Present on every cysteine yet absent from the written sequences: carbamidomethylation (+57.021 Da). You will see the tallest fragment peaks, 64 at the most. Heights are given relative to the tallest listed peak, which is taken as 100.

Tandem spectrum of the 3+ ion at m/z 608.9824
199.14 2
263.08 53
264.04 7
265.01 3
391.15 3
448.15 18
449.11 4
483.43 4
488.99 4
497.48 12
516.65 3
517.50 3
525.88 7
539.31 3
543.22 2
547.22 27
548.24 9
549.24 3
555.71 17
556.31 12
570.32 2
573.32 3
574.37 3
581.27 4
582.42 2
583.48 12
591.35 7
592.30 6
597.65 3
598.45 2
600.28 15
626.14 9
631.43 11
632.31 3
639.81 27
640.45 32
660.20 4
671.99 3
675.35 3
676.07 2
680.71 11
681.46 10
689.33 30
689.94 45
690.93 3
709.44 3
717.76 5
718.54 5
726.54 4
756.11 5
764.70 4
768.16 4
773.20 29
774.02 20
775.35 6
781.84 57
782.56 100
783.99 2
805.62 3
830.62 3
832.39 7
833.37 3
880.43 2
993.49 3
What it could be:
- TNVPHIFAIGDIVGQPM(+15.99) (prob. 99%)
Chemical formula: C82H129N21O24S
Theoretical neutral mass: 1823.9240 Da
Share of listed intensity explained: 43%
Precursor neutral mass: 1823.925 Da
Residues the ladder does not order: T1-N2, P4-A8
Fragment ions: 263.08 [y2], 391.15 [y3], 448.15 [y4], 449.11 [y4+i], 497.48 [b9²⁺], 525.88 [b10²⁺], 547.22 [y5], 548.24 [y5+i], 583.48 [b11²⁺], 639.81 [b12²⁺], 660.20 [y6], 680.71 [b13-H2O²⁺ or b13-NH3²⁺], 689.33 [b13²⁺], 756.11 [y14²⁺], 775.35 [y7], 781.84 [b15²⁺], 805.62 [y15²⁺], 830.62 [b16²⁺], 832.39 [y8], 833.37 [y8+i], 880.43 [b8], 993.49 [b9]

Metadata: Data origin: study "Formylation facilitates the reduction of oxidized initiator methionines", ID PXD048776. Biological source: Escherichia coli. Recorded for this sample: method: C18 nanoLC, Orbitrap Fusion Lumos, positive mode, DDA CID. Protease: trypsin. These are CID spectra. Fragments were measured at unit resolution, so match them within 0.5 m/z.